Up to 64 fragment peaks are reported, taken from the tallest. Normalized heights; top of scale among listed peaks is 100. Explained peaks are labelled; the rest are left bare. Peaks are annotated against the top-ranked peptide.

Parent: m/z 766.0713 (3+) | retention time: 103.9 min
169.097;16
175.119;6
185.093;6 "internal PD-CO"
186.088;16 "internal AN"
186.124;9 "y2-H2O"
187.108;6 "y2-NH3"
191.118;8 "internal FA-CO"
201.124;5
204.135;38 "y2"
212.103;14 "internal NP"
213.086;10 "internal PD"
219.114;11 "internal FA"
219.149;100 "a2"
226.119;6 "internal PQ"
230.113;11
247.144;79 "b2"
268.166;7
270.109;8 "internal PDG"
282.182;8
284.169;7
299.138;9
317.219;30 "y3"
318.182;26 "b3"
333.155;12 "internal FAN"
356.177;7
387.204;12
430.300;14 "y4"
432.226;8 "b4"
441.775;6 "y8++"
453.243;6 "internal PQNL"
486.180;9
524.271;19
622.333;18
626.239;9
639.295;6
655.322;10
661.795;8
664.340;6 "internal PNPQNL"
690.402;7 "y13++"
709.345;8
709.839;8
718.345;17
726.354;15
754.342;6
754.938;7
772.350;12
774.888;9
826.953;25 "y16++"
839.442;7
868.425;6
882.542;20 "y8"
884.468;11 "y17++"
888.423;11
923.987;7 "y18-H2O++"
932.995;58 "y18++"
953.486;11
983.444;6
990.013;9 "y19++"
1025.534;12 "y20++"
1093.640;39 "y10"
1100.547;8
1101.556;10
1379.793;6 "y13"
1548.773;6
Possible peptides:
* VFANPDGSEGTKPNPQNLLIGK | 0.99
Modifications: none
Precursor mass error: +2.7 ppm
Bonds covered: 11 of 21
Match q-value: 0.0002
From protein: Putative rRNA methyltransferase (CELE_H06I04.3, Q9N5N9)
Species: Caenorhabditis elegans
Residues whose order the peaks leave open: V1-F2, G7-E9, G10-K12, P13-N14, P15-L18, G21-K22

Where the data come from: Species in the dataset: Caenorhabditis elegans and Homo sapiens. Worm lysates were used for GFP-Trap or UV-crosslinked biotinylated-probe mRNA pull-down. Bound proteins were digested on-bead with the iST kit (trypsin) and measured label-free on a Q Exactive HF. The proteins had been digested by trypsin. Mass spectrometer: Q Exactive HF. Fragmentation method: HCD.